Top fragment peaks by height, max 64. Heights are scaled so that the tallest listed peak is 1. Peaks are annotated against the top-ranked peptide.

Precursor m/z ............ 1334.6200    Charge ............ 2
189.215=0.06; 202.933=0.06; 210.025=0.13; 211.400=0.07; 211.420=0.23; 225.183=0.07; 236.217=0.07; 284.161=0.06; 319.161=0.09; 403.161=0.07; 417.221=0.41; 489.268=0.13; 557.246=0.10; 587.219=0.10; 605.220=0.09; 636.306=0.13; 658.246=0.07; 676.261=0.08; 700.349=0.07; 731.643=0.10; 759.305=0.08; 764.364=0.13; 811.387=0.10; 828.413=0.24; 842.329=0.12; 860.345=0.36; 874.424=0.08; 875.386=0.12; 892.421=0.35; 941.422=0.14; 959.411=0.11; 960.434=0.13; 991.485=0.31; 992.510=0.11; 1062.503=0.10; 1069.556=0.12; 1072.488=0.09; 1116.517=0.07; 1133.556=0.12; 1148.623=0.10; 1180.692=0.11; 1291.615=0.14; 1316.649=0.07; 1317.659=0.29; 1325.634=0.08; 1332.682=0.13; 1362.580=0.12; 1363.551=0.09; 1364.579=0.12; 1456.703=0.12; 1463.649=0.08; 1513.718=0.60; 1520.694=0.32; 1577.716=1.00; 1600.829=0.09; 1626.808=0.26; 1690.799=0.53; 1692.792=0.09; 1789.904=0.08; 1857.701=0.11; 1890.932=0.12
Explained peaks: {"y3": 319.161, "b4": 403.161, "y5": 489.268, "b6-H2O": 587.219, "b6": 605.220, "y6": 636.306, "b7-H2O": 658.246, "b7": 676.261, "b8-H2O": 759.305, "y7": 764.364, "b9-H2O": 860.345, "y8-H2O": 874.424, "y8-NH3": 875.386, "y8": 892.421, "b10-H2O": 959.411, "y9": 991.485, "b11-H2O": 1072.488, "y11-NH3": 1116.517, "y11": 1133.556, "y13": 1291.615, "y16-CH4SO": 1456.703, "b16": 1463.649, "y17-CH4SO": 1513.718, "y16": 1520.694, "y17": 1577.716, "y18-CH4SO": 1626.808, "y18": 1690.799, "y19": 1789.904, "y20": 1890.932}
Proposed peptide: AMAESDATTVIGGGDSAAAVQQM(ox)GLGDK isolated at M+1 - very high
Modifications: oxidation on M23
Calculated mass: 2666.2164 Da
Bonds covered: 17 of 27
Observed mass: 2667.225 Da (M+1 peak)
Order not fixed by the main ion series: A1-E4, S5-D6, G13-D15, G24-L25, G26-K28

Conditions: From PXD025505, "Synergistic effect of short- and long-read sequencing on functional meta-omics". Sample details: organism: human gut metagenome; material: feces; clinical group: healthy; extract: protein fraction from sequential DNA/RNA/protein extraction, in-gel tryptic digest. Digestion was done with trypsin. Note that the instrument was Q Exactive HF.